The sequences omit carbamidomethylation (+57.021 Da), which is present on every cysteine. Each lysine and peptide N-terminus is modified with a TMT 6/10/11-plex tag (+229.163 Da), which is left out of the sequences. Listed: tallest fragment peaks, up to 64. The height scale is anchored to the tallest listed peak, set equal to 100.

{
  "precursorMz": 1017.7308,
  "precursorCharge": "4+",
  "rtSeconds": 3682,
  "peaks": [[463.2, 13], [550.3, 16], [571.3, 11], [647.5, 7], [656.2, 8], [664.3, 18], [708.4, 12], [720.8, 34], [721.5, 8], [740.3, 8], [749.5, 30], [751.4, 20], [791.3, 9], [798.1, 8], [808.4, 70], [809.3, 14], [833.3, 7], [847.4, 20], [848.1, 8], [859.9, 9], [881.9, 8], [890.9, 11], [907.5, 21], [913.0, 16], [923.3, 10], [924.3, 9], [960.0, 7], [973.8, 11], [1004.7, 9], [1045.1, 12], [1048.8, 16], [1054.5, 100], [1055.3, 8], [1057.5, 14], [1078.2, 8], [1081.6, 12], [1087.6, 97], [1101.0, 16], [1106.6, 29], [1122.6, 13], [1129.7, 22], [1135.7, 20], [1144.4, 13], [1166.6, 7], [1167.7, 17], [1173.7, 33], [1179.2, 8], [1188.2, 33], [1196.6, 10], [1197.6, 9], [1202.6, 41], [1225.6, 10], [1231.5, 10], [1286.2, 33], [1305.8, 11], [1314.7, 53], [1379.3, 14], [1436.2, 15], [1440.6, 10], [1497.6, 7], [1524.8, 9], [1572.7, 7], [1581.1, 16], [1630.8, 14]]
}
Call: DLLHSEGSENEGPVSSSSSDCRETEELVGSNSSK
Assignment confidence: confident, 99%
PTMs: only the fixed ones; Chemical formula: C158[13C]8H269N45[15N]2O69S; Precursor error: +0.6 ppm; Bonds covered: 22 of 33; Protein: Serine/threonine-protein phosphatase 4 regulatory subunit 2 (PPP4R2, Q9NY27); Protein's organism: Homo sapiens; Order taken from the database: D1-L3, S5-E9, S18-D20, R22-E25
Peak annotations: y2 = 463.2 | y3 = 550.3 | y4 = 664.3 | y5 = 751.4 | y6 = 808.4 | y7 = 907.5 | y14²⁺ = 913.0 | y17²⁺ = 1057.5 | y18²⁺ = 1101.0 | y19²⁺ = 1144.4 | y20²⁺ = 1188.2 | y22²⁺ = 1286.2 | y23²⁺ = 1314.7 | y24²⁺ = 1379.3 | y25²⁺ = 1436.2 | y31³⁺ = 1166.6 | b3 = 571.3 | b4 = 708.4 | b11 = 1440.6 | b11²⁺ = 720.8 | b12 = 1497.6 | b12²⁺ = 749.5 | b13²⁺ = 798.1 | b14²⁺ = 847.4 | b15²⁺ = 890.9 | b20²⁺ = 1122.6 | b21²⁺ = 1202.6 | b25³⁺ = 973.8 | b26²⁺ = 1524.8 | b27²⁺ = 1581.1 | b27³⁺ = 1054.5 | b28²⁺ = 1630.8 | b28³⁺ = 1087.6 | b29³⁺ = 1106.6 | b31³⁺ = 1173.7 | b33³⁺ = 1231.5 | b12-H2O²⁺ = 740.3 | y19-H2O²⁺ or b30³⁺ = 1135.7 | y6 M+1 = 809.3

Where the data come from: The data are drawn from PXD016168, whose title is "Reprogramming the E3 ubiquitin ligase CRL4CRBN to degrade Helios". Sample source (organism): Homo sapiens. Recorded for this sample: run type: fraction series; strain: Jurkat; material: cells; health: T-cell acute lymphoblastic leukemia cell line; time: 4 hours; tmt channels: vehicle (DMSO) x3, ALV1 1 µM, ALV2 1 µM; fraction: 4. For digestion, trypsin was used. The instrument in this experiment was Orbitrap Fusion Lumos; ions were fragmented by CID. Expect fragment mass errors of up to 0.5 m/z.